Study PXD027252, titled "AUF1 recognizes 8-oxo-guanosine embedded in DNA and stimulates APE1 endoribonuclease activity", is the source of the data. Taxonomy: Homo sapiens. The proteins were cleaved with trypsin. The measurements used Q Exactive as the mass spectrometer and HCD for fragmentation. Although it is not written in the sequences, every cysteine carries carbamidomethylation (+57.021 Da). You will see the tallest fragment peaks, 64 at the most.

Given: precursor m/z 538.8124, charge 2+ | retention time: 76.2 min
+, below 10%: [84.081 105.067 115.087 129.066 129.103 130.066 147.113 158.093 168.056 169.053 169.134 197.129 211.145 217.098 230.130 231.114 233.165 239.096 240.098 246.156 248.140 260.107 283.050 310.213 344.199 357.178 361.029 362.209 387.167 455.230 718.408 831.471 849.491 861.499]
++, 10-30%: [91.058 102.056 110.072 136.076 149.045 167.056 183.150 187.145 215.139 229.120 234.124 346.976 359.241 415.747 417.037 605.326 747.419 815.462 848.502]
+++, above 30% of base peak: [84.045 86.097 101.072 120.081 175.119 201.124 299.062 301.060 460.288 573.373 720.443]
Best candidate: VEQFLTIAR
Conf.: high, 99%
Formula: C49H81N13O14
Calculated monoisotopic mass: 1075.6026 Da
Intensity explained: 58%
Organism: Homo sapiens
Observed mass: 1075.610 Da
Marked peaks: imm. E-H2O (84.045) | imm. L/I (86.097) | imm. Q (101.072) | imm. E (102.056) | imm. F (120.081) | y_1-NH3 (158.093) | y_1 (175.119) | int(LT-CO) (187.145) | int(LT-H2O) (197.129) | a_2 (201.124) | int(LT) (215.139) | b_2 (229.120) | y_2 (246.156) | int(FLT-H2O) (344.199) | b_3 (357.178) | y_3 (359.241) | int(FLT) (362.209) | y_7-H2O++ (415.747) | y_4 (460.288) | y_5 (573.373) | y_6 (720.443) | b_7 (831.471) | y_7 (848.502)